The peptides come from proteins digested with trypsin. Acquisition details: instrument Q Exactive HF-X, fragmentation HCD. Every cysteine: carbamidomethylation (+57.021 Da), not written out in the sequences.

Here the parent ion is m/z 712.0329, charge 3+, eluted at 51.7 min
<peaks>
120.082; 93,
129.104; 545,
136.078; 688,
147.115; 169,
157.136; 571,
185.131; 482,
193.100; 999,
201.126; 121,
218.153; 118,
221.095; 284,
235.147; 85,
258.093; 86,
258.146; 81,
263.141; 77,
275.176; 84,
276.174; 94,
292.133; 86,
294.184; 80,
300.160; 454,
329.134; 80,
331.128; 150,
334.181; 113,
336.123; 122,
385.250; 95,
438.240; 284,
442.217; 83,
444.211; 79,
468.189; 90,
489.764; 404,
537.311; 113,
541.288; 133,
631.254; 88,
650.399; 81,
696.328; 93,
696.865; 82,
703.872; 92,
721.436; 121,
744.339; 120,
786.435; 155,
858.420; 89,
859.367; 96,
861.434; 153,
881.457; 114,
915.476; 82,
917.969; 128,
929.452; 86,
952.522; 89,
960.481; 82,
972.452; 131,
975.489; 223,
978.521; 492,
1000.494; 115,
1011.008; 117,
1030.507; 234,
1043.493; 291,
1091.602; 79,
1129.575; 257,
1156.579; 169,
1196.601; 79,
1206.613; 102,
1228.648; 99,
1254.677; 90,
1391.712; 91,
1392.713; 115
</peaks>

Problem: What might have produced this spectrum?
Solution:
#1 LADIGSDHAYLPCALVYQK, very strong

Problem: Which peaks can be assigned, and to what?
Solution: 129.104 (y1-H2O) | 136.078 (Y immonium) | 147.115 (y1) | 157.136 (a2) | 185.131 (b2) | 235.147 (internal VY-CO) | 258.093 (internal PC) | 258.146 (y2-NH3) | 263.141 (internal VY) | 275.176 (y2) | 292.133 (internal YQ) | 300.160 (b3) | 329.134 (internal PCA) | 438.240 (y3) | 442.217 (internal LPCA) | 489.764 (y8²⁺) | 537.311 (y4) | 541.288 (internal PCALV) | 650.399 (y5) | 721.436 (y6) | 861.434 (y15²⁺) | 917.969 (y16²⁺) | 975.489 (y17²⁺) | 978.521 (y8) | 1011.008 (y18²⁺) | 1043.493 (b10) | 1091.602 (y9) | 1156.579 (b11) | 1254.677 (y10)

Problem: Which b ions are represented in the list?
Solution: b2, b3, b10 and b11.